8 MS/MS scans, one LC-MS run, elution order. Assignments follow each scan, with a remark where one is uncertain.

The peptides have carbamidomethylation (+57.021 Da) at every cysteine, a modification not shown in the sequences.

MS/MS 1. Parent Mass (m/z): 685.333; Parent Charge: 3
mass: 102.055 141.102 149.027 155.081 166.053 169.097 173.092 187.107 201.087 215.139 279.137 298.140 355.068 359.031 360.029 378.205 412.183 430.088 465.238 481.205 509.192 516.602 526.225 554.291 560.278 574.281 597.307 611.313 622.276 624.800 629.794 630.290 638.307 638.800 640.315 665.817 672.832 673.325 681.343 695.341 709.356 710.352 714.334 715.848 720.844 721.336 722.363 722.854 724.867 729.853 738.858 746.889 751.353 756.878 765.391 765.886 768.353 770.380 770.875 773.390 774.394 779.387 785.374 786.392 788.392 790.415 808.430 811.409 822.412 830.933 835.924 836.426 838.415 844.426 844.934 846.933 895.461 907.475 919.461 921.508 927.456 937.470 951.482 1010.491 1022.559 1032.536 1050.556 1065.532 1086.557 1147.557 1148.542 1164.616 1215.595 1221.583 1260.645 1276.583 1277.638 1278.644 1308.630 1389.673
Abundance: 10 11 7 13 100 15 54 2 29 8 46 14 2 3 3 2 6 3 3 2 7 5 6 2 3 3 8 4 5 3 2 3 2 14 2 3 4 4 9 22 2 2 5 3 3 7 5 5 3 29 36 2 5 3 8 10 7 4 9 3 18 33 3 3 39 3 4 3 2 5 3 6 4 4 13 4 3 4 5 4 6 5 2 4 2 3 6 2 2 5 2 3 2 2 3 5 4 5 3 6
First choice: AEPAENNLEK[+114.0429]HELSVIM[+15.9949], very high, 99%
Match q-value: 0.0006
Precursor neutral mass: 2052.977 Da
Stretches of unproven order: A1-E2, A4-L8, H11-L13
Fragment annotation: 166.05 is y_1 +M[+15.9949] | 279.14 is y_2 +I | 378.21 is y_3 +V | 465.24 is y_4 +S | 844.43 is y_7 +HEL | 1086.56 is y_8 +K[+114.0429] | 1215.60 is y_9 +E | 927.46 is y_15^2 | 201.09 is b_2 +AE | 298.14 is b_3 +P | 215.14 is y_2-CH4SO | 1022.56 is y_8-CH4SO | 770.38 is y_12-NH3^2 | 895.46 is y_15-CH4SO^2 | 173.09 is a_2 | 412.18 is PAEN internal | 526.23 is PAENN internal | 102.06 is immonium E

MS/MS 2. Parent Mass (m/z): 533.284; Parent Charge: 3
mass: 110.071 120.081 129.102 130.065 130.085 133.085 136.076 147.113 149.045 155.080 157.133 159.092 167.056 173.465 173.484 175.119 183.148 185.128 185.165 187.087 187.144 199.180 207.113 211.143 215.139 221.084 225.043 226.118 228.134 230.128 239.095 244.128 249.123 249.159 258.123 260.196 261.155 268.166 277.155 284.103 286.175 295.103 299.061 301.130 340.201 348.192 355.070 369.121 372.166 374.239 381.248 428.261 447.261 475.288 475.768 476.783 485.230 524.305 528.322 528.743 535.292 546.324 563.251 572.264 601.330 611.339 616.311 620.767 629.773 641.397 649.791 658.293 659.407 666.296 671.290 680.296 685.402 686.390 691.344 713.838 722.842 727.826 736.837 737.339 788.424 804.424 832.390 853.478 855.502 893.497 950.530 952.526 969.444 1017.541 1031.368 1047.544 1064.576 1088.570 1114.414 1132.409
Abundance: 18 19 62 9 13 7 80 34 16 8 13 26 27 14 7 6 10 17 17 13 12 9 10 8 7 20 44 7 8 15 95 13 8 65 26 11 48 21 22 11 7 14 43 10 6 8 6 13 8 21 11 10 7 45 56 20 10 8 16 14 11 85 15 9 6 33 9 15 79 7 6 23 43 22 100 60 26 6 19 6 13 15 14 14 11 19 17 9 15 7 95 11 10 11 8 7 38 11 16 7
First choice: LYAWNPK[+114.0429]STYIK, very high, 99%
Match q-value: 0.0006
Precursor neutral mass: 1596.830 Da
Stretches of unproven order: L1-Y2, T9-Y10
Fragment annotation: 147.11 is y_1 +K | 260.20 is y_2 +I | 524.31 is y_4 +TY | 611.34 is y_5 +S | 853.48 is y_6 +K[+114.0429] | 950.53 is y_7 +P | 475.77 is y_7^2 | 1064.58 is y_8 +N | 277.16 is b_2 +LY | 348.19 is b_3 +A | 129.10 is y_1-H2O | 130.09 is y_1-NH3 | 1047.54 is y_8-NH3 | 249.16 is a_2 | 372.17 is AWN internal | 691.34 is PK[+114.0429]STY internal | 804.42 is PK[+114.0429]STYI internal | 136.08 is immonium Y | 159.09 is immonium W

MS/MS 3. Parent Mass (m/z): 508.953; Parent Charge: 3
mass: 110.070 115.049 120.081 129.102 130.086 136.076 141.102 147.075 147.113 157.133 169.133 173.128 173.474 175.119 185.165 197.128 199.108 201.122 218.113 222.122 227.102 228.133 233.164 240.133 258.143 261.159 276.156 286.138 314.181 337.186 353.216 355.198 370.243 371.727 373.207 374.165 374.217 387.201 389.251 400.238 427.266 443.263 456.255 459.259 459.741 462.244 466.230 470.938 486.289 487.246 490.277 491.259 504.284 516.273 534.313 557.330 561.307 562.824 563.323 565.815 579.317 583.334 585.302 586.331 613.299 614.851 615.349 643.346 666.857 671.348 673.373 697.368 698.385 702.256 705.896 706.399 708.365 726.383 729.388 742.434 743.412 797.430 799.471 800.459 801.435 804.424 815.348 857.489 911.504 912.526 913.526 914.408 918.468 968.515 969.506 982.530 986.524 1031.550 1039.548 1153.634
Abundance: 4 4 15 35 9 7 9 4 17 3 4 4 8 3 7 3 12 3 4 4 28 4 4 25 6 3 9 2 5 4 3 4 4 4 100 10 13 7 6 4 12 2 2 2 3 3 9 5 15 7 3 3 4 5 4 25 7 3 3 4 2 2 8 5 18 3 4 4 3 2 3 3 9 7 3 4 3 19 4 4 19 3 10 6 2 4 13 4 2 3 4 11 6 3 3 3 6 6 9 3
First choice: [-17.0265]-QKPEFLK[+114.0429]AIPEK, very high, 99%
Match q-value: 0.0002
Precursor neutral mass: 1523.837 Da
Stretches of unproven order: Q1-K2
Fragment annotation: 147.11 is y_1 +K | 276.16 is y_2 +E | 373.21 is y_3 +P | 486.29 is y_4 +I | 557.33 is y_5 +A | 799.47 is y_6 +K[+114.0429] | 400.24 is y_6^2 | 240.13 is b_2 +[-17.0265]-QK | 337.19 is b_3 +P | 466.23 is b_4 +E | 613.30 is b_5 +F | 726.38 is b_6 +L | 968.52 is b_7 +K[+114.0429] | 1039.55 is b_8 +A | 129.10 is y_1-H2O | 130.09 is y_1-NH3 | 258.14 is y_2-H2O | 355.20 is y_3-H2O | 586.33 is y_9-NH3^2 | 222.12 is b_2-H2O | 708.37 is b_6-H2O | 585.30 is a_5 | 698.39 is a_6 | 199.11 is PE-CO internal | 227.10 is PE internal | 233.16 is FL-CO internal | 261.16 is FL internal | 314.18 is K[+114.0429]A internal | 427.27 is LK[+114.0429]A internal | 729.39 is PEFLK[+114.0429] internal | 120.08 is immonium F

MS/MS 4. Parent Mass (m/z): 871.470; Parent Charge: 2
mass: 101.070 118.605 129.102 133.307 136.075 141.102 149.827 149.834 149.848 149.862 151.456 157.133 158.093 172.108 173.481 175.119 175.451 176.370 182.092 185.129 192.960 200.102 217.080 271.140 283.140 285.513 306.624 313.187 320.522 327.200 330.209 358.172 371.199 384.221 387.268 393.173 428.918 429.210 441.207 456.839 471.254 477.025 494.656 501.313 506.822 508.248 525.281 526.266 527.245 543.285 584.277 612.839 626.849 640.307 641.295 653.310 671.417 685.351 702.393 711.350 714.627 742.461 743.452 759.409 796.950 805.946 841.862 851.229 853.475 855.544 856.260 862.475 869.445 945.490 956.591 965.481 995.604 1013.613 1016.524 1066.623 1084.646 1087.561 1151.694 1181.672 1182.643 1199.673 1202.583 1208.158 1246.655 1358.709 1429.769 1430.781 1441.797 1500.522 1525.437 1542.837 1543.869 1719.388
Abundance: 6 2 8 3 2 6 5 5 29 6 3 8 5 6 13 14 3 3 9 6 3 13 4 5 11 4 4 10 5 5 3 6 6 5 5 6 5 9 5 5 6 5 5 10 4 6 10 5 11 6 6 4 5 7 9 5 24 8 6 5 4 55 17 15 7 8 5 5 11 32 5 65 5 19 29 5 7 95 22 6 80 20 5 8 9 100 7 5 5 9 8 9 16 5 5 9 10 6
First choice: ALQASALAAWGGKAANK[+114.0429], moderate, 80%; or ALQASALAAWGGK[+114.0429]AANK, very low, 20%
The fragments leave the site open.
Precursor neutral mass: 1740.925 Da
Fragment annotation, taking the likeliest candidate: 702.39 is y_6 | 759.41 is y_7 +G | 945.49 is y_8 +W | 1016.52 is y_9 +A | 1087.56 is y_10 +A | 1358.71 is y_13 +SAL | 1429.77 is y_14 +A | 185.13 is b_2 +AL | 313.19 is b_3 +Q | 384.22 is b_4 +A | 471.25 is b_5 +S | 358.17 is y_2-NH3 | 429.21 is y_3-NH3 | 685.35 is y_6-NH3 | 157.13 is a_2 | 862.48 is p-H2O^2 | 101.07 is immonium Q | 1430.78 is y_14 iso1

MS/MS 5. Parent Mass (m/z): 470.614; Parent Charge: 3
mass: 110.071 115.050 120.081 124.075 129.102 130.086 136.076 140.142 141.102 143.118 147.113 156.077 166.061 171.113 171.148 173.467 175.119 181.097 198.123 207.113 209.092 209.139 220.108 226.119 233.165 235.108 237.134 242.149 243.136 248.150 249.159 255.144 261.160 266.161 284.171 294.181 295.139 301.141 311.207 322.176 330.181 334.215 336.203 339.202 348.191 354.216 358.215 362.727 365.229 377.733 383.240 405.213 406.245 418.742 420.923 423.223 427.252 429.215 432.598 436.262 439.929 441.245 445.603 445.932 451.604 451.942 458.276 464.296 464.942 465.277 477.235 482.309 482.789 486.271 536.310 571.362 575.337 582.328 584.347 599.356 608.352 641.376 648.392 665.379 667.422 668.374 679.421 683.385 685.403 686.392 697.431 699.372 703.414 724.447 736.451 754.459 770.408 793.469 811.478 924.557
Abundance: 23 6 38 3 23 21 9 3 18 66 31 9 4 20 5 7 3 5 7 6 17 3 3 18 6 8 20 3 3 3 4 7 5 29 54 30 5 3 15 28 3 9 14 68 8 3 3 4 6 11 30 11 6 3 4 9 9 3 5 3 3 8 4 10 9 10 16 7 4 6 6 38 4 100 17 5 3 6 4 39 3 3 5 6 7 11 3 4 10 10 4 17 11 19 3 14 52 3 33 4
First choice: K[+114.0429]RKNILGAPGNK, low, 50%; or KRK[+114.0429]NIGLAPGNK, very low, 5%; or KRK[+114.0429]NILGAPGNK, very low, 5%
Precursor neutral mass: 1408.820 Da
Fragment annotation, taking the likeliest candidate: 147.11 is y_1 +K | 261.16 is y_2 +N | 486.27 is y_5 +APG | 584.35 is y_11^2 | 641.38 is b_4 | 754.46 is b_5 +I | 377.73 is b_5^2 | 924.56 is b_7 +LG | 575.34 is b_10^2 +APG | 129.10 is y_1-H2O | 130.09 is y_1-NH3 | 736.45 is b_5-H2O | 464.94 is p-NH3^3 | 465.28 is p-NH3^3 iso1

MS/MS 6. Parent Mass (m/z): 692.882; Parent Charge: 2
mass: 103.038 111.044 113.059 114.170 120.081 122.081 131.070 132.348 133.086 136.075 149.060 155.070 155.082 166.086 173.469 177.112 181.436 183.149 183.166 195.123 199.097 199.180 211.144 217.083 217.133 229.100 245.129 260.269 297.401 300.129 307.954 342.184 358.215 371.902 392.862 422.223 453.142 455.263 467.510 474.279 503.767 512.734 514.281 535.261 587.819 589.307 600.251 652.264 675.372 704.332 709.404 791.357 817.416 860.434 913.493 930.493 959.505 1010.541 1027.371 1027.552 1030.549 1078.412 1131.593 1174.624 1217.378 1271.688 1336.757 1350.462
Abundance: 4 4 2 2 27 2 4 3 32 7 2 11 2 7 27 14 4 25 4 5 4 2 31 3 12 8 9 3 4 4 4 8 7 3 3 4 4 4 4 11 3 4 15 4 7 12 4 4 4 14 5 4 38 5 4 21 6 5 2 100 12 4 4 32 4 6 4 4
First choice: LPFPIIDDK[+114.0429]GR, very high, 99%
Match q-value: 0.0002
Precursor neutral mass: 1383.749 Da
Stretches of unproven order: K9-R11
Fragment annotation: 474.28 is y_3 +K[+114.0429]GR | 589.31 is y_4 +D | 704.33 is y_5 +D | 817.42 is y_6 +I | 930.49 is y_7 +I | 1027.55 is y_8 +P | 514.28 is y_8^2 | 1174.62 is y_9 +F | 587.82 is y_9^2 | 1271.69 is y_10 +P | 211.14 is b_2 +LP | 358.22 is b_3 +F | 455.26 is b_4 +P | 1010.54 is y_8-NH3 | 183.15 is a_2 | 217.13 is PF-CO internal | 245.13 is PF internal | 342.18 is PFP internal | 120.08 is immonium F

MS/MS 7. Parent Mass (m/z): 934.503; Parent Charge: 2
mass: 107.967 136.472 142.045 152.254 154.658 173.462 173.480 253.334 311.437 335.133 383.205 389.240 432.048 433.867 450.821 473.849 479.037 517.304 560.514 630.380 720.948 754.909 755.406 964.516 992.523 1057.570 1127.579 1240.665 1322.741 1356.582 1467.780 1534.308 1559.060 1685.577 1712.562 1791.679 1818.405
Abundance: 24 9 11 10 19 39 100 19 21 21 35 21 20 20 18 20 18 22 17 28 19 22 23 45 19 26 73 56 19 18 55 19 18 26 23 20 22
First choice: ASK[+114.0429]GGLIYGNYLQLEK, high, 90%
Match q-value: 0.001
Precursor neutral mass: 1866.991 Da
Stretches of unproven order: A1-K3, G4-L6, G9-Y11, L14-K16
Fragment annotation: 389.24 is y_3 +LEK | 517.30 is y_4 +Q | 630.38 is y_5 +L | 964.52 is y_8 +GNY | 1127.58 is y_9 +Y | 1240.67 is y_10 +I | 1467.78 is y_13 +GGL | 383.21 is b_3-H2O

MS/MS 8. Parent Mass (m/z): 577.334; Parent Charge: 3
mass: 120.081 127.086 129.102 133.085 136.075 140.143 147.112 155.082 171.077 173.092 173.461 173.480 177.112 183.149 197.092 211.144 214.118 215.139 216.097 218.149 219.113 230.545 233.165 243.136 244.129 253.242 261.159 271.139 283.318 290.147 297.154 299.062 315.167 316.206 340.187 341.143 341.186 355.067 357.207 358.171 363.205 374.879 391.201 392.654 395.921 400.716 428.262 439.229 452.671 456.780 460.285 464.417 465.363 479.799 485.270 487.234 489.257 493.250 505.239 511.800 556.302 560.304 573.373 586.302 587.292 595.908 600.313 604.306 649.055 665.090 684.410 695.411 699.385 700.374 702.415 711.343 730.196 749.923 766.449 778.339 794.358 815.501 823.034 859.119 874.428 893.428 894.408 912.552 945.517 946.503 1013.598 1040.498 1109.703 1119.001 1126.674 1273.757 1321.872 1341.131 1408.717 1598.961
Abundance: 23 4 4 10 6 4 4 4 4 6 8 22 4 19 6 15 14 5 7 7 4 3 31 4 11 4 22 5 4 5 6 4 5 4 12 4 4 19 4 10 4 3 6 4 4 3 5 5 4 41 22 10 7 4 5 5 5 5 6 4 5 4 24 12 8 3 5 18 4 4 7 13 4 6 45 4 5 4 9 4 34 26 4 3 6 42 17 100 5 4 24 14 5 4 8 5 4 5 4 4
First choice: VNTAAFLTPLELK[+114.0429]AK, high, 95%
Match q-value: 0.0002
Precursor neutral mass: 1728.980 Da
Stretches of unproven order: V1-N2
Fragment annotation: 147.11 is y_1 +K | 218.15 is y_2 +A | 460.29 is y_3 +K[+114.0429] | 573.37 is y_4 +L | 702.42 is y_5 +E | 815.50 is y_6 +L | 912.55 is y_7 +P | 456.78 is y_7^2 | 1013.60 is y_8 +T | 1126.67 is y_9 +L | 1273.76 is y_10 +F | 214.12 is b_2 +VN | 315.17 is b_3 +T | 604.31 is b_6 +AAF | 129.10 is y_1-H2O | 684.41 is y_5-H2O | 749.92 is y_13-H2O^2 | 197.09 is b_2-NH3 | 297.15 is b_3-H2O | 439.23 is b_5-H2O | 586.30 is b_6-H2O | 587.29 is b_6-NH3 | 699.39 is b_7-H2O | 700.37 is b_7-NH3 | 155.08 is TA-H2O internal | 173.09 is TA internal | 183.15 is PL-CO internal | 211.14 is PL internal | 215.14 is LT internal | 216.10 is NT internal | 219.11 is AF internal | 233.17 is FL-CO internal | 243.14 is LE internal | 244.13 is TAA internal | 261.16 is FL internal | 290.15 is AAF internal | 340.19 is PLE internal | 358.17 is NTAA internal | 391.20 is TAAF internal | 485.27 is ELK[+114.0429] internal | 695.41 is PLELK[+114.0429] internal | 766.45 is PLELK[+114.0429]A internal | 120.08 is immonium F

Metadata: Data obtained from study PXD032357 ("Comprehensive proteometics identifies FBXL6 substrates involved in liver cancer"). Sample origin: Mus musculus. Recorded for this sample: material: liver tissue; health: hepatocellular carcinoma. The protease used was trypsin. Fragmentation: HCD; instrument: Orbitrap Fusion.